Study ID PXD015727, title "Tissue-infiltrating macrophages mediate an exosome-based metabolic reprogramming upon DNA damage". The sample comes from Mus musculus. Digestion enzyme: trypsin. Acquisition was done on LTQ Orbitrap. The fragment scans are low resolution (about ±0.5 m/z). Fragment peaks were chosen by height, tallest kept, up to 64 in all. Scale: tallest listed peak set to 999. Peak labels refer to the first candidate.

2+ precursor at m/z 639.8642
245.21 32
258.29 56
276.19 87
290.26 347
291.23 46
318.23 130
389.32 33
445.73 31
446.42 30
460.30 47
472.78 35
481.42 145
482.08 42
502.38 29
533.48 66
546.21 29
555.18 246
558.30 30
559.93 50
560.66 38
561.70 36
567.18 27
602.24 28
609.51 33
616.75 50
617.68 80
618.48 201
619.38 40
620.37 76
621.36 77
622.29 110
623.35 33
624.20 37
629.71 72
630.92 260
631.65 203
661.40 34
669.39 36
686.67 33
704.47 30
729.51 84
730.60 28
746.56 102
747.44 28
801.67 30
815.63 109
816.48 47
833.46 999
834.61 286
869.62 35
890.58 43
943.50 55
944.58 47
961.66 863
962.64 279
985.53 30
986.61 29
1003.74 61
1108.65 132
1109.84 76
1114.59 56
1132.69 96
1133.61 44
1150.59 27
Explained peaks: 258.29 -> y2-H2O; 276.19 -> y2; 290.26 -> a2; 318.23 -> b2; 389.32 -> y3; 446.42 -> b3; 460.30 -> y4; 481.42 -> y9++; 533.48 -> b4; 555.18 -> y10++; 618.48 -> y6; 619.38 -> y6 13C; 630.92 -> p-H2O++; 661.40 -> b5; 729.51 -> y7-NH3; 730.60 -> y7-NH3 13C; 746.56 -> y7; 747.44 -> y7 13C; 801.67 -> b7-H2O; 815.63 -> y8-H2O; 833.46 -> y8; 834.61 -> y8 13C; 890.58 -> b8; 961.66 -> y9; 962.64 -> y9 13C; 985.53 -> b9-H2O; 1003.74 -> b9; 1108.65 -> y10; 1109.84 -> y10 13C; 1114.59 -> b10-H2O; 1132.69 -> b10; 1133.61 -> b10 13C
Possible sequences:
1) [Carbamidomethyl]-IFKSQGTALEK (confidence 85%)
2) anything else (confidence 15%)
Calculated monoisotopic mass: 1277.6980 Da
Protein's organism: Mus musculus
Neutral mass: 1277.714 Da
Order not fixed by the main ion series: G6-T7